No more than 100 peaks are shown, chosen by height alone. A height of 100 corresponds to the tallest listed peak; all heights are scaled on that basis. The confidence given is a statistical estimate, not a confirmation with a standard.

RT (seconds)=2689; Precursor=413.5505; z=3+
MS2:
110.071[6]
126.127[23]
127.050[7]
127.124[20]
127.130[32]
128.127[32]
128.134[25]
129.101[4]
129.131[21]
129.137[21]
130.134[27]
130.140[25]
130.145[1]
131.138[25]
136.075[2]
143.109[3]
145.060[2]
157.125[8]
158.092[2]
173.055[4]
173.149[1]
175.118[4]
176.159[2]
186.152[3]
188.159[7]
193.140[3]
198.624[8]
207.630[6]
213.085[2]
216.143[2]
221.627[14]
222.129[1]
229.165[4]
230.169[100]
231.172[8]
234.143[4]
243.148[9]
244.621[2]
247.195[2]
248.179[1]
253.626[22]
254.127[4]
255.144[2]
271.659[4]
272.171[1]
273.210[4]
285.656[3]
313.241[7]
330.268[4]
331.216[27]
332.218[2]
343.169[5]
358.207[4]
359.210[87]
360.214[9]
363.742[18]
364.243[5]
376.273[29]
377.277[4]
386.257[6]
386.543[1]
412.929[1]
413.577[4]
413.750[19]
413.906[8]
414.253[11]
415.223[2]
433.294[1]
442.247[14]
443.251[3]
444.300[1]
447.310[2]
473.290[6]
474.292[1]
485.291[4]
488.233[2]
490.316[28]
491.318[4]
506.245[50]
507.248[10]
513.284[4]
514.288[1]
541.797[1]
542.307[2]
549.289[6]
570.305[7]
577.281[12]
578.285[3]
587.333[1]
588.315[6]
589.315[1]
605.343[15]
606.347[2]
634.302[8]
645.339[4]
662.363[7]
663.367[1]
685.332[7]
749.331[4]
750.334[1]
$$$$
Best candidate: [TMT6plex]-EM[Oxidation]AGDNK[TMT6plex] (confidence 0.99)
PTMs: a TMT 6/10/11-plex tag on the N-terminus, oxidation on M2 and a TMT 6/10/11-plex tag on K7
Monoisotopic mass: 1237.6378 Da
Precursor mass error: -6.6 ppm
Intensity explained: 74%
Backbone bonds with an ion: 6 of 6
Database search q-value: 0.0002
Neutral mass: 1237.630 Da
Peak identities:
- y1, 376.273
- y2, 490.316
- y3, 605.343
- y4, 662.363
- b1, 359.210
- b2, 506.245
- b3, 577.281
- b4, 634.302
- b5, 749.331
- y2-NH3, 473.290
- y3-H2O, 587.333
- y3-NH3, 588.315
- y4-NH3, 645.339
- b2-CH4SO, 442.247
- b2-H2O, 488.233
- b3-CH4SO, 513.284
- b4-CH4SO, 570.305
- b5-CH4SO, 685.332
- a1, 331.216
- a3, 549.289
- GD-CO internal, 145.060
- GD internal, 173.055
- tag ion, 230.169
- reporter, 126.127
- reporter, 127.124
- reporter, 127.130
- reporter, 128.127
- reporter, 128.134
- reporter, 129.131
- reporter, 129.137
- reporter, 130.134
- reporter, 130.140
- reporter, 130.145
- reporter, 131.138
- tag ion+i, 231.172
- a1+i, 332.218
- b1+i, 360.214
- y1+i, 377.277
- b2-CH4SO+i, 443.251
- y2-NH3+i, 474.292
- y2+i, 491.318
- b2+i, 507.248
- b3-CH4SO+i, 514.288
- b3+i, 578.285
- y3-NH3+i, 589.315
- y3+i, 606.347
- y4+i, 663.367
- b5+i, 750.334

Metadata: The study's record names Mus musculus and Rattus norvegicus. Digestion of the proteins employed trypsin. Which instrument? Q Exactive HF.